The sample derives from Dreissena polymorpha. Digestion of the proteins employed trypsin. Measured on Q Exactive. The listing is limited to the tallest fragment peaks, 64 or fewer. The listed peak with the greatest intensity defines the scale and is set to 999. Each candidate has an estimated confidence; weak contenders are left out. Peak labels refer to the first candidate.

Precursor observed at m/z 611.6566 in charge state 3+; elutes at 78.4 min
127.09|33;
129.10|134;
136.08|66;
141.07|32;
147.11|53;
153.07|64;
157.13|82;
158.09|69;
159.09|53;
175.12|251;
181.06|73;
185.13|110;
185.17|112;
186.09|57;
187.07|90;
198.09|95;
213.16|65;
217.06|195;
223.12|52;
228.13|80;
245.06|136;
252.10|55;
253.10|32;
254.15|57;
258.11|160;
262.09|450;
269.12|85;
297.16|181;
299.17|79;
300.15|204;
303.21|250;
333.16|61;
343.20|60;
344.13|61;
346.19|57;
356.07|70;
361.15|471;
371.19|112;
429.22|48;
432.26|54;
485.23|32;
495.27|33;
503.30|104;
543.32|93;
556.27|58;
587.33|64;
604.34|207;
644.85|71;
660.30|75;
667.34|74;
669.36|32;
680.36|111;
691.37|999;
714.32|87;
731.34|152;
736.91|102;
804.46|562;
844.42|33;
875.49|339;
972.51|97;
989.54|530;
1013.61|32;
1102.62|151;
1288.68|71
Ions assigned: 175.12 is y1+, 303.21 is y2+, 432.26 is y3+, 503.30 is y4+, 604.34 is y5+, 691.37 is y6+, 346.19 is y6++, 804.46 is y7+, 875.49 is y8+, 989.54 is y9+, 495.27 is y9++, 1102.62 is y10+, 587.33 is y11++, 1288.68 is y12+, 644.85 is y12++, 680.36 is y13++, 736.91 is y14++, 262.09 is b2+, 361.15 is b3+, 660.30 is b6+, 731.34 is b7+, 844.42 is b8+, 158.09 is y1-NH3+, 972.51 is y9-NH3+, 198.09 is b2-CH4SO+, 245.06 is b2-NH3+, 297.16 is b3-CH4SO+, 344.13 is b3-NH3+, 667.34 is b7-CH4SO+, 714.32 is b7-NH3+, 333.16 is a3+, 157.13 is int(LA-CO), 185.13 is int(LA), 185.17 is int(VL-CO), 186.09 is int(NA), 187.07 is int(AD), 213.16 is int(VL), 228.13 is int(LN), 258.11 is int(ADA), 299.17 is int(ALN), 300.15 is int(LAD), 371.19 is int(LADA)
Candidate: M(ox)NVLADALNAISTAEKR
ID confidence: high
Modified residues: oxidation on M1; Formula: C76H133N23O27S; Calculated monoisotopic mass: 1831.9462 Da; Precursor mass error: +1.0 ppm; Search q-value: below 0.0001; Protein match: 40S ribosomal protein S15a (DPMN_024297, A0A9D4LNM8); Location: 4-20; Protein's organism: Dreissena polymorpha; Measured neutral mass: 1831.948 Da; Order not fixed by the main ion series: M1-N2